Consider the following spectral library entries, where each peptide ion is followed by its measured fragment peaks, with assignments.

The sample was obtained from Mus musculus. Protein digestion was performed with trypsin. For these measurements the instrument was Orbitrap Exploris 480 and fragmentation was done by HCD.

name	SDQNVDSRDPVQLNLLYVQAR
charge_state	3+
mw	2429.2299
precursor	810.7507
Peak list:
m/z=175.1187, rel=488, assignment=y1
m/z=183.1491, rel=188
m/z=272.1724, rel=305
m/z=423.1998, rel=149
m/z=441.1726, rel=254
m/z=445.1693, rel=200, assignment=b4
m/z=469.1635, rel=164
m/z=526.1909, rel=367
m/z=578.2693, rel=229
m/z=636.3521, rel=505, assignment=y5
m/z=644.3713, rel=447
m/z=700.0005, rel=201
m/z=705.8508, rel=397
m/z=749.4330, rel=608, assignment=y6
m/z=750.4246, rel=185
m/z=754.3038, rel=421
m/z=802.4029, rel=158
m/z=837.8963, rel=358
m/z=838.3878, rel=473
m/z=846.4382, rel=235
m/z=862.5129, rel=253, assignment=y7
m/z=886.4954, rel=281, assignment=y15++
m/z=943.9988, rel=222, assignment=y16++
m/z=944.5037, rel=290, assignment=y16++ isotope
m/z=961.4660, rel=236
m/z=968.4813, rel=147
m/z=976.5610, rel=334, assignment=y8
m/z=980.4745, rel=150
m/z=980.9639, rel=247
m/z=1018.4798, rel=999
m/z=1081.5554, rel=188
m/z=1089.6423, rel=238, assignment=y9
m/z=1155.5341, rel=331
m/z=1185.5332, rel=153
m/z=1212.6284, rel=169
m/z=1213.5574, rel=225, assignment=b11
m/z=1214.5775, rel=214
m/z=1225.6373, rel=167
m/z=1341.6202, rel=149, assignment=b12
m/z=1349.6978, rel=213
Est. probability: 0.99

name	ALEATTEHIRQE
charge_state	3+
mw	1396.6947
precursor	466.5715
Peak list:
m/z=147.1134, rel=103
m/z=155.0813, rel=98, assignment=int. AT-H2O
m/z=157.1336, rel=999, assignment=a2
m/z=173.0926, rel=154, assignment=int. AT
m/z=175.1203, rel=100
m/z=183.0766, rel=73, assignment=int. EA-H2O
m/z=185.1284, rel=247, assignment=b2
m/z=185.1650, rel=87
m/z=201.0868, rel=78, assignment=int. EA
m/z=201.1247, rel=135
m/z=203.1036, rel=60, assignment=int. TT
m/z=215.1402, rel=113, assignment=int. LE-CO
m/z=229.1199, rel=66
m/z=243.1341, rel=69, assignment=int. LE
m/z=258.1059, rel=73, assignment=y2-H2O
m/z=341.6839, rel=136, assignment=y5++
m/z=349.1513, rel=58
m/z=432.2207, rel=224, assignment=y3
m/z=433.2178, rel=85
m/z=456.7309, rel=153, assignment=y7++
m/z=458.7584, rel=66
m/z=498.7466, rel=82, assignment=y8-NH3++
m/z=507.2549, rel=272, assignment=y8++
m/z=533.7678, rel=98, assignment=y9-H2O++
m/z=542.7729, rel=245, assignment=y9++
m/z=545.3051, rel=287, assignment=y4
m/z=563.2196, rel=59
m/z=564.2159, rel=84
m/z=589.2786, rel=90
m/z=590.2745, rel=74
m/z=598.2888, rel=223, assignment=y10-H2O++
m/z=607.2982, rel=189, assignment=y10++
m/z=682.3613, rel=433, assignment=y5
m/z=689.3737, rel=132
m/z=704.3566, rel=86
m/z=719.3580, rel=169
m/z=811.4043, rel=220, assignment=y6
m/z=912.4521, rel=230, assignment=y7
m/z=1013.5032, rel=119, assignment=y8
m/z=1084.5208, rel=60
Est. probability: 0.99

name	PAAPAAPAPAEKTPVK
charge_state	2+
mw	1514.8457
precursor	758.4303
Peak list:
m/z=169.0971, rel=642, assignment=b2
m/z=189.7202, rel=47
m/z=240.1343, rel=774, assignment=b3
m/z=266.1511, rel=49, assignment=int. PAP
m/z=311.1722, rel=152, assignment=int. AAPA
m/z=337.1875, rel=145, assignment=b4
m/z=343.2345, rel=83, assignment=y3
m/z=380.2316, rel=60, assignment=a5
m/z=408.2237, rel=231, assignment=b5
m/z=426.2396, rel=89
m/z=435.2577, rel=89, assignment=y8++
m/z=435.7523, rel=44
m/z=444.2793, rel=50, assignment=y4
m/z=451.2669, rel=94, assignment=a6
m/z=479.2609, rel=288, assignment=b6
m/z=519.3032, rel=85, assignment=y10++
m/z=554.8228, rel=147, assignment=y11++
m/z=572.3745, rel=76, assignment=y5
m/z=594.3260, rel=79, assignment=int. PAPAEK
m/z=638.8641, rel=336, assignment=y13++
m/z=639.8763, rel=90
m/z=647.3520, rel=66, assignment=b8
m/z=659.3541, rel=91
m/z=674.3863, rel=111, assignment=y14++
m/z=674.8781, rel=56
m/z=695.3755, rel=111
m/z=869.5092, rel=303, assignment=y8
m/z=891.4962, rel=54
m/z=935.4709, rel=52
m/z=940.5458, rel=82, assignment=y9
m/z=962.5142, rel=57
m/z=974.8972, rel=51
m/z=1019.5959, rel=54, assignment=y10-H2O
m/z=1020.5740, rel=58, assignment=y10-NH3
m/z=1037.5973, rel=999, assignment=y10
m/z=1072.5353, rel=65
m/z=1108.6389, rel=177, assignment=y11
m/z=1179.6726, rel=111, assignment=y12
m/z=1189.6614, rel=53
m/z=1276.7286, rel=376, assignment=y13
Est. probability: 0.99

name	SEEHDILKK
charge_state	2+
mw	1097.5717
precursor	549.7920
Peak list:
m/z=129.1023, rel=999, assignment=y1-H2O
m/z=130.0860, rel=389, assignment=y1-NH3
m/z=147.1130, rel=459, assignment=y1
m/z=189.0866, rel=245, assignment=a2
m/z=201.6772, rel=49
m/z=217.0828, rel=297, assignment=b2
m/z=236.1540, rel=50
m/z=236.2231, rel=53
m/z=253.0924, rel=89, assignment=int. HD
m/z=275.2086, rel=225, assignment=y2
m/z=288.4044, rel=50
m/z=364.1263, rel=85
m/z=366.1800, rel=81, assignment=int. HDI
m/z=377.2344, rel=73, assignment=y6++
m/z=382.1326, rel=70
m/z=432.7508, rel=156, assignment=y7-H2O++
m/z=441.7577, rel=184, assignment=y7++
m/z=442.2498, rel=59
m/z=477.2087, rel=57
m/z=479.2570, rel=56
m/z=483.1862, rel=117, assignment=b4
m/z=492.2693, rel=70
m/z=495.2207, rel=64, assignment=int. EHDI
m/z=497.2674, rel=91, assignment=y8-H2O++
m/z=501.3758, rel=65, assignment=y4
m/z=506.2718, rel=63, assignment=y8++
m/z=532.7413, rel=77
m/z=540.7984, rel=58
m/z=588.3293, rel=97
m/z=598.2083, rel=585, assignment=b5
m/z=608.2997, rel=73
m/z=616.4072, rel=141, assignment=y5
m/z=683.3004, rel=102, assignment=a6
m/z=711.2968, rel=516, assignment=b6
m/z=716.2745, rel=70
m/z=753.4620, rel=251, assignment=y6
m/z=824.3796, rel=315, assignment=b7
m/z=882.5059, rel=143, assignment=y7
m/z=970.4752, rel=67
Est. probability: 0.99